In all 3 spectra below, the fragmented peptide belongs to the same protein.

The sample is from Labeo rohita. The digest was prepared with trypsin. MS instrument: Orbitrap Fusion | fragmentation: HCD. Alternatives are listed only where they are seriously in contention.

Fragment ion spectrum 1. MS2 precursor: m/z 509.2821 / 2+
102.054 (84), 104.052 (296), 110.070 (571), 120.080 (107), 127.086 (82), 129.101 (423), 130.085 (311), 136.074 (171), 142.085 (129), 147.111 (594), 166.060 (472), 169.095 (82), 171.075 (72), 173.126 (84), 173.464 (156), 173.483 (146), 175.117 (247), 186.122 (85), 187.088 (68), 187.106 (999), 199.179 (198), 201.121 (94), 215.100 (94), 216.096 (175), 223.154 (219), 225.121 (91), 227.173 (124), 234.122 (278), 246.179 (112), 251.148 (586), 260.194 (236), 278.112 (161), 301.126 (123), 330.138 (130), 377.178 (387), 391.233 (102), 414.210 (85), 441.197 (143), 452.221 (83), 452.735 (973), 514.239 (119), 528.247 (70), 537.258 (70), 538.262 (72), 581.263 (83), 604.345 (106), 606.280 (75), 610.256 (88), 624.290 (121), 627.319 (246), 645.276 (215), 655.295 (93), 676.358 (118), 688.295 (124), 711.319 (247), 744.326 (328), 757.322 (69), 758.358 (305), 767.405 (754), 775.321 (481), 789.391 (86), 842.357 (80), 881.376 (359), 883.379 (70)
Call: IHYNVMIK - 0.99
Labelled peaks: 147.111 y1 +K; 260.194 y2 +I; 391.233 y3 +M; 604.345 y5 +NV; 767.405 y6 +Y; 452.735 y7^2 +H; 251.148 b2 +IH; 414.210 b3 +Y; 528.247 b4 +N; 627.319 b5 +V; 758.358 b6 +M; 129.101 y1-H2O; 130.085 y1-NH3; 223.154 a2; 278.112 internal-YN; 301.126 internal-HY; 377.178 internal-YNV; 514.239 internal-HYNV; 104.052 imm(M); 110.070 imm(H); 136.074 imm(Y)
Likely co-fragmented peptide: DVTNNVHYENYR, 3+, precursor 508.57. Ions: 175.117 y1; 215.100 b2; 452.221 y3; 581.263 y4; 744.326 y5; 881.376 y6

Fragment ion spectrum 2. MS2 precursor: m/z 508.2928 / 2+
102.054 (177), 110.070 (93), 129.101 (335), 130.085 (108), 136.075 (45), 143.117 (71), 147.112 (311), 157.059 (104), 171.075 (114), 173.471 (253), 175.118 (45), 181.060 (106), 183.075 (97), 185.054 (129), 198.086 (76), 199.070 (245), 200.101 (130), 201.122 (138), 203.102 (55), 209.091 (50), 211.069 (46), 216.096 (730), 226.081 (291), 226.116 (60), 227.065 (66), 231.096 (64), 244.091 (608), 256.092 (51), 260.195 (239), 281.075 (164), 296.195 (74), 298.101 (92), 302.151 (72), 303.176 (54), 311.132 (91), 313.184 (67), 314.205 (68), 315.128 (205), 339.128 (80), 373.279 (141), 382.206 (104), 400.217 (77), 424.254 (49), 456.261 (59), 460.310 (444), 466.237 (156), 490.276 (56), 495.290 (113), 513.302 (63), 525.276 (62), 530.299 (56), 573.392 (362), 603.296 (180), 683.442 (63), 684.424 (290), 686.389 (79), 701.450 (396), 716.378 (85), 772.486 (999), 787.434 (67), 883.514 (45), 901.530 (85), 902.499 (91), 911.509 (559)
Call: NEAQISLLK - 0.99
Labelled peaks: 147.112 y1 +K; 260.195 y2 +L; 373.279 y3 +L; 460.310 y4 +S; 573.392 y5 +I; 701.450 y6 +Q; 772.486 y7 +A; 901.530 y8 +E; 244.091 b2 +NE; 315.128 b3 +A; 129.101 y1-H2O; 130.085 y1-NH3; 683.442 y6-H2O; 684.424 y6-NH3; 883.514 y8-H2O; 226.081 b2-H2O; 227.065 b2-NH3; 298.101 b3-NH3; 216.096 a2; 200.101 internal-AQ; 201.122 internal-IS; 296.195 internal-ISL-H2O; 313.184 internal-AQI; 314.205 internal-ISL; 400.217 internal-AQIS; 102.054 imm(E)
Likely co-fragmented peptide: DKTEFSVLHYAGR, 3+, precursor 508.26. Ions: 175.118 y1; 303.176 y3; 466.237 y4; 603.296 y5; 716.378 y6

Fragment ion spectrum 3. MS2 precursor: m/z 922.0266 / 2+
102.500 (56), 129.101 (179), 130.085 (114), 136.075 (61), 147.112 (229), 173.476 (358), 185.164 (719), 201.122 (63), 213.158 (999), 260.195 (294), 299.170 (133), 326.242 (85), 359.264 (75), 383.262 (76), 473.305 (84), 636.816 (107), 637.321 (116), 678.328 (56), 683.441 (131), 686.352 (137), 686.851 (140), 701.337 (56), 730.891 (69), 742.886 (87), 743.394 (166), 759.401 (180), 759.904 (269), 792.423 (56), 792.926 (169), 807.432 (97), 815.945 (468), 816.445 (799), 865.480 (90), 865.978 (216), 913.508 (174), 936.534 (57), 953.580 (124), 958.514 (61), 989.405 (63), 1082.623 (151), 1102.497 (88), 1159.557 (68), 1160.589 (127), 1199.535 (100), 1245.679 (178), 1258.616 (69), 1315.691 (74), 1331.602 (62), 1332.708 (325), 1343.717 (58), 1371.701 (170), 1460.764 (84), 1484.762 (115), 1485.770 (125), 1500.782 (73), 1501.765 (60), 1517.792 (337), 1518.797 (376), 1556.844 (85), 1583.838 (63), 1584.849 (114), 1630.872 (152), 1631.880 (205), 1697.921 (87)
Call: IVIGQSYENRPLNVLK - 0.99
Labelled peaks: 147.112 y1 +K; 260.195 y2 +L; 359.264 y3 +V; 473.305 y4 +N; 683.441 y6 +PL; 953.580 y8 +NR; 1082.623 y9 +E; 1245.679 y10 +Y; 1332.708 y11 +S; 1460.764 y12 +Q; 730.891 y12^2; 1517.792 y13 +G; 759.401 y13^2; 1630.872 y14 +I; 815.945 y14^2; 865.480 y15^2 +V; 213.158 b2 +IV; 326.242 b3 +I; 383.262 b4 +G; 1160.589 b10; 1484.762 b13 +PLN; 742.886 b13^2; 1583.838 b14 +V; 792.423 b14^2; 129.101 y1-H2O; 130.085 y1-NH3; 1315.691 y11-NH3; 1500.782 y13-NH3; 807.432 y14-NH3^2; 743.394 b7-H2O; 185.164 a2; 913.508 precursor-NH3^2; 299.170 internal-IGQ; 136.075 imm(Y); 759.904 y13^2+i; 816.445 y14^2+i; 1485.770 b13+i; 1518.797 y13+i; 1584.849 b14+i; 1631.880 y14+i

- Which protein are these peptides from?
  Carboxypeptidase A1 (ROHU_007429, A0A498NX28).

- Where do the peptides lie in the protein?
  NEAQISLLK (32-40), IHYNVMIK (84-91), IVIGQSYENRPLNVLK (113-128).

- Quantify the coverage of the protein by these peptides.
  33 of 385 residues, which is 9%.